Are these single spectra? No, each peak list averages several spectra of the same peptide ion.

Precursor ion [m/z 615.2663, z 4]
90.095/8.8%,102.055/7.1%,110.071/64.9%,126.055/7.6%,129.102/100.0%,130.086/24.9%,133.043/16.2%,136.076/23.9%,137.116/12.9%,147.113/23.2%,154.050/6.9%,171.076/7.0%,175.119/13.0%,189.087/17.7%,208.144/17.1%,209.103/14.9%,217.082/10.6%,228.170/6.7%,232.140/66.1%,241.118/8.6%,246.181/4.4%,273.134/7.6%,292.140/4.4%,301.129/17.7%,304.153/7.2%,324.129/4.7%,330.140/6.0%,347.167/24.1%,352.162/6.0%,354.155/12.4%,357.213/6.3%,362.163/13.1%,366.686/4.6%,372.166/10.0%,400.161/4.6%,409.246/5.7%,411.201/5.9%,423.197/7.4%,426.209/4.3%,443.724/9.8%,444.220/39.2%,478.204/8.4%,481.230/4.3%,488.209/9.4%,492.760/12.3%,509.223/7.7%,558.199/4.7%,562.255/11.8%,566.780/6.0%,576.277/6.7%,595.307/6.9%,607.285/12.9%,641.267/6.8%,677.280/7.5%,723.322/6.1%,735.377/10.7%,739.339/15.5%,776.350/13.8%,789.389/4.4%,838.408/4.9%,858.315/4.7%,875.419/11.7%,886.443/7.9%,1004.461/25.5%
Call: SEDRPKDECETC(+57.02)C(+57.02)IKYPN(+0.98)GR
Confidence: good
Runners-up: none
Molecular formula: C98H156N30O38S3 | Cleavages seen: 8 of 19 | From protein: Ubiquinone biosynthesis protein UbiV (ubiV, P45475) | Species: Escherichia coli
Labelled peaks: y2 = 232.140, y4 = 444.220, y3 = 347.167, Y immonium = 136.076, a2 = 189.087, C(cam) immonium = 133.043, y1 = 175.119, y5 = 607.285, int. C(+57.02)C(+57.02)IK = 562.255, y6 = 735.377, b2 = 217.082, b4 = 488.209, E immonium = 102.055, y3-NH3 = 330.140, y4-H2O = 426.209

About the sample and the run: The sample originates from Escherichia coli. Fragmentation was done with HCD.